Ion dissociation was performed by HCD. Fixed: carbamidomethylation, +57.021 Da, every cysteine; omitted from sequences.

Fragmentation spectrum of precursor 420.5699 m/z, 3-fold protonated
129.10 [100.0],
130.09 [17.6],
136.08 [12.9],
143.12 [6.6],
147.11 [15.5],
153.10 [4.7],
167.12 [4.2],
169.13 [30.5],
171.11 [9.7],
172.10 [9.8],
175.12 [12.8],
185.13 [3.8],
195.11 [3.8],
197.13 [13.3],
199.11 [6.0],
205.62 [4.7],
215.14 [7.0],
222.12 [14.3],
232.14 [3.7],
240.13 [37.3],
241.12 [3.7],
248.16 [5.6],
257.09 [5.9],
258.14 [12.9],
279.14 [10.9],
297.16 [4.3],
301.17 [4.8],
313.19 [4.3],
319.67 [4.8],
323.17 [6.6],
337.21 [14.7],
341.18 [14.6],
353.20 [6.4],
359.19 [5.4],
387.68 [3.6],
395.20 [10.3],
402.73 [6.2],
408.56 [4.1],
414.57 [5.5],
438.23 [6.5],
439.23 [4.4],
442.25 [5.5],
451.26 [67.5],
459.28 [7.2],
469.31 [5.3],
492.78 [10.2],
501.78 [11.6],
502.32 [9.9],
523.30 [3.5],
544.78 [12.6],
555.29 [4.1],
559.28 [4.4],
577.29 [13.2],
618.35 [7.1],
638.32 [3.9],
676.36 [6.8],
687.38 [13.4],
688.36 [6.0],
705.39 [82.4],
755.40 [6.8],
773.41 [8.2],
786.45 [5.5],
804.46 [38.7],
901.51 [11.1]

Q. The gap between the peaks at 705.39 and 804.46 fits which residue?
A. The observed gap, 99.07, agrees with the residue mass of valine (V), 99.07.

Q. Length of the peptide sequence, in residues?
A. Residues: 11.

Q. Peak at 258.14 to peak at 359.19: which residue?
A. The spacing comes out at 101.05. That corresponds to threonine (T), residue mass 101.05.

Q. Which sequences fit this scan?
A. EKTPVSDRVTK 0.99

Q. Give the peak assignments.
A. 129.10 (y1-H2O) | 130.09 (y1-NH3) | 147.11 (y1) | 169.13 (int(PV-CO)) | 171.11 (int(TP-CO)) | 197.13 (int(PV)) | 199.11 (int(TP)) | 240.13 (b2-H2O) | 241.12 (b2-NH3) | 248.16 (y2) | 258.14 (b2) | 301.17 (y8(3+)) | 341.18 (b3-H2O) | 353.20 (y6(2+)) | 359.19 (b3) | 402.73 (y7(2+)) | 414.57 (prec-H2O(3+)) | 438.23 (b4-H2O) | 442.25 (y8-H2O(2+)) | 451.26 (y8(2+)) | 492.78 (y9-H2O(2+)) | 501.78 (y9(2+)) | 555.29 (int(PVSDR)) | 618.35 (y5) | 687.38 (y6-H2O) | 688.36 (y6-NH3) | 705.39 (y6) | 786.45 (y7-H2O) | 804.46 (y7) | 901.51 (y8)